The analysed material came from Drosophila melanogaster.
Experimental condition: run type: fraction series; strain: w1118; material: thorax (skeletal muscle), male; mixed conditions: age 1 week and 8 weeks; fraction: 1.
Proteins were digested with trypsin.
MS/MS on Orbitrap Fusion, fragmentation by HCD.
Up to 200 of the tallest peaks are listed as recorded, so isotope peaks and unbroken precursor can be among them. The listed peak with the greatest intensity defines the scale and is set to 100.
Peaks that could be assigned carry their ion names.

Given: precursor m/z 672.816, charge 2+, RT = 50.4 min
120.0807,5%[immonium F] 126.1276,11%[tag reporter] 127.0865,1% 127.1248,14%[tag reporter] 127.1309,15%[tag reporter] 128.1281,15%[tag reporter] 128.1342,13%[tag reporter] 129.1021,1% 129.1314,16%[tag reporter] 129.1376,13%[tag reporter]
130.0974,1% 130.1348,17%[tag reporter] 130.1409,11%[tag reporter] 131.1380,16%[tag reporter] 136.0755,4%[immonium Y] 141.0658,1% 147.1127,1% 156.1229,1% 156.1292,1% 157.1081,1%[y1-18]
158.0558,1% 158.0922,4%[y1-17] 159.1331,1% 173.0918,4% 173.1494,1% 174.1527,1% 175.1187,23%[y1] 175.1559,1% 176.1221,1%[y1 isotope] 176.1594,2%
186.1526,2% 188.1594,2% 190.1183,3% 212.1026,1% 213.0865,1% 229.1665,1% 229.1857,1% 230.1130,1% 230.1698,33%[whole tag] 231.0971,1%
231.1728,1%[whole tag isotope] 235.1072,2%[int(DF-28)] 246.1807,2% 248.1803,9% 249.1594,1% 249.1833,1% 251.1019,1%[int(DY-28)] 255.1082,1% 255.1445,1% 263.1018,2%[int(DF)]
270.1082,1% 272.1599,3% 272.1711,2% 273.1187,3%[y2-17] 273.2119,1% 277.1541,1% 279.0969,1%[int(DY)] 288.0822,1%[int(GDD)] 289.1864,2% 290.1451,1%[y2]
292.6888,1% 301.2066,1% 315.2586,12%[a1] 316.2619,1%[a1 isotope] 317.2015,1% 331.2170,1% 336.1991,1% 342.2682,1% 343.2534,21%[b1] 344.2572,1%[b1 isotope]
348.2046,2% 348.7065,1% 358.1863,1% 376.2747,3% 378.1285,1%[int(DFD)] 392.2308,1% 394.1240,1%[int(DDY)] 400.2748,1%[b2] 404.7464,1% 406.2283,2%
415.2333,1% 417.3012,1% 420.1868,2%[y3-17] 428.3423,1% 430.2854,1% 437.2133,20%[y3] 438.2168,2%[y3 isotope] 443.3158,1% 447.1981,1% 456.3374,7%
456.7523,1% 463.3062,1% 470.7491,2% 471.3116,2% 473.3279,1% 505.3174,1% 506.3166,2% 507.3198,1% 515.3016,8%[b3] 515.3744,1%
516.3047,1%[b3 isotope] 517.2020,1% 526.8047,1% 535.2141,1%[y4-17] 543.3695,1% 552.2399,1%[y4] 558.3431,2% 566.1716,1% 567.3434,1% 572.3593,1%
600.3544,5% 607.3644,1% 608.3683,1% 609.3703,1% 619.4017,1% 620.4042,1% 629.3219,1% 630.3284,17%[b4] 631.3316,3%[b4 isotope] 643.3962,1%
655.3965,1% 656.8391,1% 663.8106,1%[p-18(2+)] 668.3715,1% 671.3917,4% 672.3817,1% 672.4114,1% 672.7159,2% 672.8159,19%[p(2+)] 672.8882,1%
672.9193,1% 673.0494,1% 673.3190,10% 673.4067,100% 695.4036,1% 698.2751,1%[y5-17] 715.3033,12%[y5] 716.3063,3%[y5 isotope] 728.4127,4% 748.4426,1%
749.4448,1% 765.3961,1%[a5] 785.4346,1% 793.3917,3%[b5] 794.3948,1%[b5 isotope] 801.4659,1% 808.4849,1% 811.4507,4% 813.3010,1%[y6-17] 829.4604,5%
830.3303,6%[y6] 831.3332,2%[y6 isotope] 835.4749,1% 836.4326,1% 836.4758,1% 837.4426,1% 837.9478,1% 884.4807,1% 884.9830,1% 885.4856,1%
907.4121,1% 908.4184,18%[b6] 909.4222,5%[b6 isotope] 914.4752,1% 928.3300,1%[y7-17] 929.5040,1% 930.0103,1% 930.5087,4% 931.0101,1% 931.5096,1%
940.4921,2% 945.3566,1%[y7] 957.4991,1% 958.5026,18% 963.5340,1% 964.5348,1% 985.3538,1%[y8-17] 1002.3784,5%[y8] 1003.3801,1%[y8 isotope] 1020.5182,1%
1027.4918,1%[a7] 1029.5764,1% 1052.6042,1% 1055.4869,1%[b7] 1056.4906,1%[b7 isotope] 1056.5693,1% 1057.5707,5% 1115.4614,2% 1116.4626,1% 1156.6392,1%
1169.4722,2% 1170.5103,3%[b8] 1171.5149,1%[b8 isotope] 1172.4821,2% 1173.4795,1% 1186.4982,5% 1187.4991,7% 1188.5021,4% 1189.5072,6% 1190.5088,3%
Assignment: [TMT6plex]-LGDDYDFDR
Match confidence: 99%
Modified residues: a TMT 6/10/11-plex tag on the N-terminus; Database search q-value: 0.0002; Organism: Drosophila melanogaster; Residues whose order the peaks leave open: none